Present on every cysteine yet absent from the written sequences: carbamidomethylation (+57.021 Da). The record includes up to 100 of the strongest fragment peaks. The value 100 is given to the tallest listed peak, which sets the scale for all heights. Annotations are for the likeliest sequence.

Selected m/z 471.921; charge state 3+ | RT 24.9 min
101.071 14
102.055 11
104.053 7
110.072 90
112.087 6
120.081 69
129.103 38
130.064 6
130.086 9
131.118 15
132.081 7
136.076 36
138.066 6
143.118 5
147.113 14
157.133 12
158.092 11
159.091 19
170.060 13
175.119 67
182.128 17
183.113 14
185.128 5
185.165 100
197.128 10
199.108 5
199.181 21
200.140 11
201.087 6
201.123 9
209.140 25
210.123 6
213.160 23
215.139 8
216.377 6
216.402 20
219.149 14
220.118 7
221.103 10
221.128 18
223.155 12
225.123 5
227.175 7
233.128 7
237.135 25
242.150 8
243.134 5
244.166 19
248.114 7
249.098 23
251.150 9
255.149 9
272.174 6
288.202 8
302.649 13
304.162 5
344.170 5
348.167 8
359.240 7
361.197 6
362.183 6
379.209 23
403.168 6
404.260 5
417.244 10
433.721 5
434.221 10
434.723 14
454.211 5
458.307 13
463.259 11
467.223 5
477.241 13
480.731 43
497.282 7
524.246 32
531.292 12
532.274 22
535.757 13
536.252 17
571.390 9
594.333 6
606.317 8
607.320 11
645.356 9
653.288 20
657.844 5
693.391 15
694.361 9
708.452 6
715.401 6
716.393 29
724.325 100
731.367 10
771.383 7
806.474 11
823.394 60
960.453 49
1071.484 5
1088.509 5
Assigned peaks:
175.119 → y1
304.162 → y2
467.223 → y3
524.246 → y4
653.288 → y5
724.325 → y6
823.394 → y7
960.453 → y8
480.731 → y8²⁺
1088.509 → y9
657.844 → y11²⁺
213.160 → b2
158.092 → y1-NH3
1071.484 → y9-NH3
535.757 → y9-H2O²⁺
536.252 → y9-NH3²⁺
185.165 → a2
199.181 → internal LL-CO
201.087 → internal AE
209.140 → internal HV-CO
227.175 → internal LL
237.135 → internal HV
242.150 → internal LQ
379.209 → internal LQH
101.071 → immonium Q
102.055 → immonium E
110.072 → immonium H
112.087 → immonium R-NH3
136.076 → immonium Y
Call: VLLQHVAEGYER
Chance of being right: 99%
Calculated monoisotopic mass: 1412.7412 Da | Share of listed intensity explained: 51% | Cleavages seen: 11 of 11 | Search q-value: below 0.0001 | Protein: RBR-type E3 ubiquitin transferase (EmuJ_000057300, A0A087VXH3) | Protein positions: 525-536 | Protein's organism: Echinococcus multilocularis | Observed mass: 1412.741 Da | Stretches of unproven order: none

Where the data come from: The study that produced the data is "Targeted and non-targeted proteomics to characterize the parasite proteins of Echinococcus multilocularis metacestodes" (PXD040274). In terms of species, the sample is from Echinococcus multilocularis. Conditions of this sample: material: metacestode vesicle tissue; method: nanoLC C18, Q Exactive, data-dependent label-free. The proteins were cleaved with trypsin. Dissociation method: HCD.